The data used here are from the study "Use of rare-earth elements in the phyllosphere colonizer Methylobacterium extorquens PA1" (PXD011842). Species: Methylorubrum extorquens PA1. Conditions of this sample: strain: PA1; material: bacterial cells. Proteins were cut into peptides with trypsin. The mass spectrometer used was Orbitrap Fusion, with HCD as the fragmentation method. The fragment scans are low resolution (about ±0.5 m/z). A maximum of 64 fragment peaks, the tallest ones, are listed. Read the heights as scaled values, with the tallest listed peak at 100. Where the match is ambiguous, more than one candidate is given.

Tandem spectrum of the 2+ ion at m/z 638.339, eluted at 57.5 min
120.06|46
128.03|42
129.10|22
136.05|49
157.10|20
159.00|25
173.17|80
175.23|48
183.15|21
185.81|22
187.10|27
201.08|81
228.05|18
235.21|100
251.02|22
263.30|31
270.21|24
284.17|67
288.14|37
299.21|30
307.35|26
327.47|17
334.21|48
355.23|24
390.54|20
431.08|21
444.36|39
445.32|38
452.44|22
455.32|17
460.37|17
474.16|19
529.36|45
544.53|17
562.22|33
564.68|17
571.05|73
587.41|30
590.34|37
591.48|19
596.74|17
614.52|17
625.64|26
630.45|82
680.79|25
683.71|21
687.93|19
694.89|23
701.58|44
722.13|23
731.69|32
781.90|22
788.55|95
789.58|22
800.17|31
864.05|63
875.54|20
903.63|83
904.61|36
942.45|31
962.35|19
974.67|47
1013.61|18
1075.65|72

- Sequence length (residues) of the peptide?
  The peptide is 12 residues long.

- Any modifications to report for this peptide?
  None.

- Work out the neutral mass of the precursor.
  Result 1274.663 Da; calc: (m/z − 1.00728) × 2.

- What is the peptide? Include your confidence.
  VTTADGTWGLVR 99%

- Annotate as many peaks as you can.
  [(157.10, "y1-H2O"), (173.17, "a2"), (175.23, "y1"), (183.15, "b2-H2O"), (201.08, "b2"), (284.17, "b3-H2O"), (355.23, "b4-H2O"), (444.36, "y4"), (452.44, "y8++"), (460.37, "a5"), (630.45, "y5"), (731.69, "y6"), (788.55, "y7"), (789.58, "y7 iso1"), (903.63, "y8"), (904.61, "y8 iso1"), (974.67, "y9"), (1075.65, "y10")]

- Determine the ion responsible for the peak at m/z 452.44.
  m/z 452.44 is labelled y8++, which refers to the last 8 residues (DGTWGLVR), charge 2+.

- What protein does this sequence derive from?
  Phosphomannomutase/phosphoglucomutase (KEC54_23145, A0AAX3WEF5), residues 451 to 462; it is shared, with other genes numbering 2.

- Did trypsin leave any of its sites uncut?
  None present.

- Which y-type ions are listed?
  y1, y4, y5, y6, y7, y8, y9 and y10.